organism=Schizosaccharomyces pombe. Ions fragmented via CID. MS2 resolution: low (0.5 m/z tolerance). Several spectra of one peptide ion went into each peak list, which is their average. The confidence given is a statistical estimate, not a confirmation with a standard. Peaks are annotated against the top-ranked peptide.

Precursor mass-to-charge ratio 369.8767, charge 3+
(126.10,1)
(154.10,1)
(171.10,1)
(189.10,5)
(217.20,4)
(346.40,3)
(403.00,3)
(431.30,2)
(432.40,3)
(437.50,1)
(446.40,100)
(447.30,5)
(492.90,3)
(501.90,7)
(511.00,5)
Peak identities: 431.30 (y3 +QRK); 346.40 (y5++ +FL); 403.00 (y6++ +L); 446.40 (y7++ +S); 511.00 (y8++ +E); 217.20 (b2 +SE); 501.90 (y8-H2O++); 189.10 (a2)
Leading candidate: SESLFLQRK
Confidence: 99%
Mods: none; Calculated mass: 1106.6084 Da; Matched intensity: 89%; Bond coverage: 5 of 8